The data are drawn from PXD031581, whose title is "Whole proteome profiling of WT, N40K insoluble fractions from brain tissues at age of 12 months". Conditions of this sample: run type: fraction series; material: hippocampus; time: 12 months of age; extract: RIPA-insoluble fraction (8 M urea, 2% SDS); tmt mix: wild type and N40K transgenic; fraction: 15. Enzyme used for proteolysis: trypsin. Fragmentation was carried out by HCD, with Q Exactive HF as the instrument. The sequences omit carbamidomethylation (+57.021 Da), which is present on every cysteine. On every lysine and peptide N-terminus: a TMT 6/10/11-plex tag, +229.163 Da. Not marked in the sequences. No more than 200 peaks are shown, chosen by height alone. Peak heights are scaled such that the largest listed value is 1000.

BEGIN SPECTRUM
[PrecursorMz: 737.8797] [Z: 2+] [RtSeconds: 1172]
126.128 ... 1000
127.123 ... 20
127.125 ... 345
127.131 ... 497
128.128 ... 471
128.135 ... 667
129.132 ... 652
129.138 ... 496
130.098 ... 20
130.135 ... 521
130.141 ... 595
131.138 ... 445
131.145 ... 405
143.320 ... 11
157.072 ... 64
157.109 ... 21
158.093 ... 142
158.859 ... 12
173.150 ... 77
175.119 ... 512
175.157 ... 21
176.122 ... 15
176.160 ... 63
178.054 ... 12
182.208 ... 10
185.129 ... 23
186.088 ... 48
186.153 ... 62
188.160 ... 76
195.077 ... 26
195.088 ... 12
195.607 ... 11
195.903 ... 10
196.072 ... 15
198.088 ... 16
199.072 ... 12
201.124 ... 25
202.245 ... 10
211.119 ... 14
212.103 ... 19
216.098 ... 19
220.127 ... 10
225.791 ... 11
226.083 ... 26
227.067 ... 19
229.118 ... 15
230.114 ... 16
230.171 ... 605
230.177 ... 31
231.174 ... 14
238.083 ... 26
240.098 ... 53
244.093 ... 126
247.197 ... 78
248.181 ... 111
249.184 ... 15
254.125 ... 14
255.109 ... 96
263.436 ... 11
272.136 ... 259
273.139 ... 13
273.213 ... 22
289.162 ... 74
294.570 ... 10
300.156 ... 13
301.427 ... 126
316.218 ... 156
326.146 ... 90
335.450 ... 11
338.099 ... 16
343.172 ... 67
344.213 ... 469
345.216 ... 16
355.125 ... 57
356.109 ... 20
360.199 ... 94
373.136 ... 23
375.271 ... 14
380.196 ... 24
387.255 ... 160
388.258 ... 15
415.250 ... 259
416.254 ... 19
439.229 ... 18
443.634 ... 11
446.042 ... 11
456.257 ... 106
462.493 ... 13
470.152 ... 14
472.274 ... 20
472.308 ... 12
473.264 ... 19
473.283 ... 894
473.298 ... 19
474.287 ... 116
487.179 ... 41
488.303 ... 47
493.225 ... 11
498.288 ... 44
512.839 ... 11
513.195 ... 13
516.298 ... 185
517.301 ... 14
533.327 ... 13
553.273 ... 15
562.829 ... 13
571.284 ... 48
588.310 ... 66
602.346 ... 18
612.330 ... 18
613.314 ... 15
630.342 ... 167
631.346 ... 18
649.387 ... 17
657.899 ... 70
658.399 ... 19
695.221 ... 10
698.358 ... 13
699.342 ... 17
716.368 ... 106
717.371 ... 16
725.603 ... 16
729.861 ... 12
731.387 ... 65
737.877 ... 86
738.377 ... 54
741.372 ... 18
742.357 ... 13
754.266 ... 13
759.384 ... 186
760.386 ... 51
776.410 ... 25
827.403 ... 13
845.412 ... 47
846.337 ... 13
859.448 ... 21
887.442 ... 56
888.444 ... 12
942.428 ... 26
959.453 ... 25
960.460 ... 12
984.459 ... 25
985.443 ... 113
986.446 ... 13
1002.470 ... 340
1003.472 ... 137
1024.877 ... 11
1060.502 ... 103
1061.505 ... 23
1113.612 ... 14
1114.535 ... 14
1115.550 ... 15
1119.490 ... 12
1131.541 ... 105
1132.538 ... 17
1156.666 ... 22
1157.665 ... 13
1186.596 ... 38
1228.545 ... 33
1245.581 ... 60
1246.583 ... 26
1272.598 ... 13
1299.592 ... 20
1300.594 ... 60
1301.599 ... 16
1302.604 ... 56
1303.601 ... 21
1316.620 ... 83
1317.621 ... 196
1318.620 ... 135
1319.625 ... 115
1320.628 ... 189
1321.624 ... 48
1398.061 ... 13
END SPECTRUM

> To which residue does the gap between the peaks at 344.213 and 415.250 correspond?
Observed 71.037, residue mass 71.037, matched to alanine (A).

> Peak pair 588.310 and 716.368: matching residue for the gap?
Observed 128.058, residue mass 128.059, matched to glutamine (Q).

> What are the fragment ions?
ion	m/z
y1	175.12
y2	289.16
y3	360.20
y4	473.28
y5	588.31
y6	716.37
y7	845.41
y8	959.45
y9	1060.50
y10	1131.54
b1	344.21
b2	415.25
b3	516.30
b4	630.34
b5	759.38
b6	887.44
b7	1002.47
b8	1115.55
b9	1186.60
y1-H2O	157.11
y1-NH3	158.09
y2-NH3	272.14
y3-NH3	343.17
y4-NH3	456.26
y5-NH3	571.28
y6-H2O	698.36
y6-NH3	699.34
y7-H2O	827.40
y8-NH3	942.43
b3-H2O	498.29
b4-H2O	612.33
b4-NH3	613.31
b5-H2O	741.37
b5-NH3	742.36
b7-H2O	984.46
b7-NH3	985.44
a1	316.22
a2	387.26
a3	488.30
a4	602.35
a5	731.39
a6	859.45
precursor^2+	737.88
internal LA	185.13
internal AN	186.09
internal TN-H2O	198.09
internal DL-CO	201.12
internal TN	216.10
internal NE-H2O	226.08
internal DL	229.12
internal NE	244.09
internal DLA	300.16
internal EQD-H2O	355.13
internal EQD	373.14
internal NEQD	487.18
cleaved tag	230.17
reporter ion	126.13
reporter ion	127.12
reporter ion	127.13
reporter ion	127.13
reporter ion	128.13
reporter ion	128.14
reporter ion	129.13
reporter ion	129.14
reporter ion	130.14
reporter ion	130.14
reporter ion	131.14
reporter ion	131.15
y1 isotope	176.12
cleaved tag isotope	231.17
y2-NH3 isotope	273.14
b1 isotope	345.22
a2 isotope	388.26
b2 isotope	416.25
y4 isotope	474.29
b3 isotope	517.30
b4 isotope	631.35
y6 isotope	717.37
precursor^2+ isotope	738.38
b5 isotope	760.39
b6 isotope	888.44
y8 isotope	960.46
b7-NH3 isotope	986.45
b7 isotope	1003.47
y9 isotope	1061.51
y10 isotope	1132.54

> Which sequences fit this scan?
#1 NATNEQDLANR (99%)

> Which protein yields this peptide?
Catenin alpha-2 (Ctnna2, Q61301), residues 165 to 175.

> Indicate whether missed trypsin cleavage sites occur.
None.